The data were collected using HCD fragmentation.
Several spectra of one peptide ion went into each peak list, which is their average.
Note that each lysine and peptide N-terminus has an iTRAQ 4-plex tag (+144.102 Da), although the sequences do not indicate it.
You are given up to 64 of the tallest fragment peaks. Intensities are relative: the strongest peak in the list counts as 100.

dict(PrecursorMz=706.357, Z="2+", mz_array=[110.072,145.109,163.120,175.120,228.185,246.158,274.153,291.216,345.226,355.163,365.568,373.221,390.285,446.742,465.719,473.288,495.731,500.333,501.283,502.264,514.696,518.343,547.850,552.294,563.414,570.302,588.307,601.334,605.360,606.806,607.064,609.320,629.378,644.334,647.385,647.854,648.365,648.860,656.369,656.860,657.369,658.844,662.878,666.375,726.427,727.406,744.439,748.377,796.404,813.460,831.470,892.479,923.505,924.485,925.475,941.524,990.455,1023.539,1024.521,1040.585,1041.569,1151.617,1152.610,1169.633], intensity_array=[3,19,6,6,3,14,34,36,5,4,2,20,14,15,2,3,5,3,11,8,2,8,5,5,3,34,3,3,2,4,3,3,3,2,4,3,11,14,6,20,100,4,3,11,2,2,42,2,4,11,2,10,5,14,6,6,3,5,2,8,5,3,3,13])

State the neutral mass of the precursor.
1410.699 Da, i.e. (m/z − 1.00728) × 2.

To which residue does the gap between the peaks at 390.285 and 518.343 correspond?
Gap: 128.058 | Match: glutamine (Q) | Residue mass: 128.059

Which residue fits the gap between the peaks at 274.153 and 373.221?
The separation is 99.068, consistent with valine (V) at residue mass 99.068.

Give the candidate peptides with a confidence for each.
EVQS[+79.9663]PEQVK, very strong, 99%

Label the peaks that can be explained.
145.11 whole tag, 246.16 a1, 274.15 b1, 291.22 y1, 345.23 a2, 355.16 int PEQ, 373.22 b2, 390.29 y2, 473.29 a3, 500.33 y3-H2O, 501.28 b3, 518.34 y3, 570.30 b4-H3PO4, 629.38 y4-H2O, 647.39 y4, 657.37 parent-H3PO4 2+, 726.43 y5-H2O, 727.41 y5-NH3, 744.44 y5, 796.40 b6-H3PO4, 813.46 y6-H3PO4, 941.52 y7-H3PO4, 1040.59 y8-H3PO4

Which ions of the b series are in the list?
b1, b2 and b3.

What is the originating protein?
Bcl-2-associated transcription factor 1 (Bclaf1, Q8K019), residues 491 to 499.